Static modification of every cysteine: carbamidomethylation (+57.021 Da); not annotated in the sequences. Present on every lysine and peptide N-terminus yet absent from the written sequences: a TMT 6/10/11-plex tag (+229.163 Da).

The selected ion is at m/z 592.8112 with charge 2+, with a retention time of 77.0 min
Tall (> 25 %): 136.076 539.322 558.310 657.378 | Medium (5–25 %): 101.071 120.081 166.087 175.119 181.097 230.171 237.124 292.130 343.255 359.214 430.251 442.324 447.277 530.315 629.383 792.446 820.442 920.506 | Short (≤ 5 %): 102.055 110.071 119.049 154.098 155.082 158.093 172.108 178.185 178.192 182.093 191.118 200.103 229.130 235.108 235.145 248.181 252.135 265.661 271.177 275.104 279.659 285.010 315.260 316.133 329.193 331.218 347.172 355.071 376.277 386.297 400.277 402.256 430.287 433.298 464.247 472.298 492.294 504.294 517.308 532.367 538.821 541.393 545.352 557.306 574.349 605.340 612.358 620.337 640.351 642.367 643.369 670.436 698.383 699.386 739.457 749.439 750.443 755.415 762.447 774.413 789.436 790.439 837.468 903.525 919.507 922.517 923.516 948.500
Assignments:
immonium Q	101.071
immonium E	102.055
immonium F	120.081
immonium Y	136.076
y1	166.087
internal AQ-CO	172.108
internal AQ	200.103
whole tag	230.171
y2	237.124
internal YQ	292.130
a1	331.218
y3-H2O	347.172
b1	359.214
a2	402.256
b2	430.251
a3	530.315
b3	558.310
a4	629.383
b4-NH3	640.351
b4	657.378
a5	792.446
b5	820.442
a6	920.506
b6	948.500
Candidate: EAQVYQAF
Chance of being right: 0.99
Modified residues: only the fixed ones
Formula: C52[13C]4H82N11[15N]O16
Matched intensity: 66%
Cleavages seen: 7 of 7
From protein: Succinate--CoA ligase [GDP-forming] subunit beta, mitochondrial (SUCLG2, Q96I99)
Taxon: Homo sapiens
Neutral mass: 1183.608 Da

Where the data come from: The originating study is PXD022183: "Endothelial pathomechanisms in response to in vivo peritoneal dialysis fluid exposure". The sample derives from Homo sapiens. For digestion, trypsin was used. Instrument: Q Exactive (fragmentation by HCD).